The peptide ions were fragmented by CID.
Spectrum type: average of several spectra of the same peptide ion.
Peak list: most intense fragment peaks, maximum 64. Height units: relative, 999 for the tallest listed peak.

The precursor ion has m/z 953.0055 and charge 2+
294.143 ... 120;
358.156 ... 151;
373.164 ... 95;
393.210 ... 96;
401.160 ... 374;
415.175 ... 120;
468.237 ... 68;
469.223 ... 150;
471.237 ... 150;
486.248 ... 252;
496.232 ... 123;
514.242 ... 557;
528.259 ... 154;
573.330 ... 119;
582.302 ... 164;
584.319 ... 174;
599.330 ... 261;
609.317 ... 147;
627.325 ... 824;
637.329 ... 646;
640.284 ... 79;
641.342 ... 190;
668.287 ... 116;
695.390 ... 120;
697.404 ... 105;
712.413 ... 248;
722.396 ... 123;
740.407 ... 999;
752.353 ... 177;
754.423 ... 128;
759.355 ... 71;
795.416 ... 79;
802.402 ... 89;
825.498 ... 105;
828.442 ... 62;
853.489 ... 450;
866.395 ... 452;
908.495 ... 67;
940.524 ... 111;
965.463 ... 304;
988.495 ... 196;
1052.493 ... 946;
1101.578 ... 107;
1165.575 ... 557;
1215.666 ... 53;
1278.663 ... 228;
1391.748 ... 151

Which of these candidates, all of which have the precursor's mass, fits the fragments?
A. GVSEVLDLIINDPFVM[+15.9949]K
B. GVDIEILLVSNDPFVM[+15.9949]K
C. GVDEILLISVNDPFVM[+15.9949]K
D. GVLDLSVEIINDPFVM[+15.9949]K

GVDEILLISVNDPFVM[+15.9949]K, labeled C. b and y ion matches: 6 for A, 13 for B, 16 for C and 5 for D.

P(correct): 99%
Interpreted peaks:
y_2: 294.143
y_3: 393.210
y_5: 637.329
y_6: 752.353
y_7: 866.395
y_8: 965.463
y_9: 1052.493
y_10: 1165.575
y_11: 1278.663
y_12: 1391.748
b_4: 401.160
b_5: 514.242
b_6: 627.325
b_7: 740.407
b_8: 853.489
b_9: 940.524
y_5-CH4SO: 573.330
y_7-CH4SO: 802.402
y_9-CH4SO: 988.495
y_10-CH4SO: 1101.578
b_5-H2O: 496.232
b_6-H2O: 609.317
b_7-H2O: 722.396
a_4: 373.164
a_5: 486.248
a_6: 599.330
a_7: 712.413
a_8: 825.498
internal DEI: 358.156
internal DEIL: 471.237